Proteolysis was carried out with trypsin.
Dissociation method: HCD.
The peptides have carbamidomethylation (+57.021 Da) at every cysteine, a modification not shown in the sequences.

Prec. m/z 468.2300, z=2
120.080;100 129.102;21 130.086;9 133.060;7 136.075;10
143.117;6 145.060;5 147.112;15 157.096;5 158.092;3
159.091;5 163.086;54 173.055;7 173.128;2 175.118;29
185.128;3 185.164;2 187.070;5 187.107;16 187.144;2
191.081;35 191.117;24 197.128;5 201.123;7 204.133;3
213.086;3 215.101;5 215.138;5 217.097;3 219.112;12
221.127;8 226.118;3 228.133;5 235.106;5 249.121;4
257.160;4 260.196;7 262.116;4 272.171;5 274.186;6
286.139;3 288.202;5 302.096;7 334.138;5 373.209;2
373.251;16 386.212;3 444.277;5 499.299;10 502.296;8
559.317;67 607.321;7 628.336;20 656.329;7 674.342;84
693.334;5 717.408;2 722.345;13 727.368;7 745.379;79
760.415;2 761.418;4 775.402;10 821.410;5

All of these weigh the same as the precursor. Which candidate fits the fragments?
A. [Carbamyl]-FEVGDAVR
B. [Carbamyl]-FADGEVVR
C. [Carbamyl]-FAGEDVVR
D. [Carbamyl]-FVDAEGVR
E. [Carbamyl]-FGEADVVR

B, sequence [Carbamyl]-FADGEVVR.

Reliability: 0.99
Identified fragments: 120.08 = F immonium, 145.06 = internal DG-CO, 158.09 = y1-NH3, 163.09 = a1, 173.06 = internal DG, 175.12 = y1, 187.07 = internal AD, 191.08 = b1, 257.16 = y2-NH3, 262.12 = b2, 274.19 = y2, 286.14 = internal GEV, 302.10 = internal DGE, 373.25 = y3, 502.30 = y4, 559.32 = y5, 656.33 = y6-H2O, 674.34 = y6, 727.37 = y7-H2O, 745.38 = y7